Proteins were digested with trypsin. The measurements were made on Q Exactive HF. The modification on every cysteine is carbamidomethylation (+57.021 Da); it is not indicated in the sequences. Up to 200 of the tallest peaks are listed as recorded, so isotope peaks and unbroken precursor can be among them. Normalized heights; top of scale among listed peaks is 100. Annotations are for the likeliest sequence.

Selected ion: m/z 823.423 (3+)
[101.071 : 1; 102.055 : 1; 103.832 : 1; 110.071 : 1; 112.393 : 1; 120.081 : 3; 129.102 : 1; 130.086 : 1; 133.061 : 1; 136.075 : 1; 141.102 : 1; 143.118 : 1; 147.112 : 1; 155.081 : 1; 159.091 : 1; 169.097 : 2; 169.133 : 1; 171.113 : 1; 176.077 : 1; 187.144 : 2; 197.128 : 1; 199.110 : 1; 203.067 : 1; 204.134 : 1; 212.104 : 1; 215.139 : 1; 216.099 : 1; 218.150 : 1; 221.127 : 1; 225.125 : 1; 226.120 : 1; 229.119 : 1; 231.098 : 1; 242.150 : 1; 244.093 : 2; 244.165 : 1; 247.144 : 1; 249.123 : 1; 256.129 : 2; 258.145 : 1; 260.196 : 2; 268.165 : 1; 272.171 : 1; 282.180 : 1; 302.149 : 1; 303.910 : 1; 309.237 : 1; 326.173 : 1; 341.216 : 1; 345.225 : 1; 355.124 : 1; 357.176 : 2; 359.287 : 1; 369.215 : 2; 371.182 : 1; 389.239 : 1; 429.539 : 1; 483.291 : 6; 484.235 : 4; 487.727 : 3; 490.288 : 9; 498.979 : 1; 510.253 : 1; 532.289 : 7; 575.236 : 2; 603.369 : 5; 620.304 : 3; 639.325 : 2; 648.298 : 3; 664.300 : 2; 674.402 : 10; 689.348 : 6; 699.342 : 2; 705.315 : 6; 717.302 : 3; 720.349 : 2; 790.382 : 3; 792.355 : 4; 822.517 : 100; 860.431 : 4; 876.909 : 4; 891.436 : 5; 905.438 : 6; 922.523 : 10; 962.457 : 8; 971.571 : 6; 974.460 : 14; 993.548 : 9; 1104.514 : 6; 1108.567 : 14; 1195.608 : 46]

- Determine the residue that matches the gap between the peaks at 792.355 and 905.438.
  The two peaks differ by 113.083; this matches leucine or isoleucine (L/I), residue mass 113.084.

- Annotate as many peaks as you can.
  147.112 (y1 +K), 260.196 (y2 +L), 389.239 (y3 +E), 490.288 (y4 +T), 603.369 (y5 +I), 674.402 (y6 +A), 922.523 (y8 +TF), 993.548 (y9 +A), 1108.567 (y10 +D), 1195.608 (y11 +S), 242.150 (b2 +LQ), 357.176 (b3 +D), 648.298 (b5 +QY), 705.315 (b6 +G), 792.355 (b7 +S), 905.438 (b8 +I), 129.102 (y1-H2O), 130.086 (y1-NH3), 225.125 (b2-NH3), 974.460 (b9-H2O), 620.304 (a5), 141.102 (int PA-CO), 169.097 (int PA), 187.144 (int IT-CO), 197.128 (int IT-H2O), 203.067 (int SD), 215.139 (int IT), 216.099 (int QD-CO), 221.127 (int TF-CO), 231.098 (int TE), 244.093 (int QD), 249.123 (int TF), 256.129 (int SPA), 258.145 (int GSI), 282.180 (int PAL), 369.215 (int ISPA), 484.235 (int PALSD), 101.071 (Q immonium), 102.055 (E immonium), 120.081 (F immonium), 136.075 (Y immonium)

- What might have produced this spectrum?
  LQDQYGSISPALSDATFAITELK
Estimated probability: 99%

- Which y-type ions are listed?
  y1, y2, y3, y4, y5, y6, y8, y9, y10 and y11.

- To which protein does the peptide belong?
  SAM domain-containing protein (PPAR00522_LOCUS8992, A0A7S0UYY4, Polytomella parva), residues 56 to 78.

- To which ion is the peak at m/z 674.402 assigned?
  Ion: y6. m/z: 674.402. Corresponds to the last 6 residues (AITELK), charge 1+.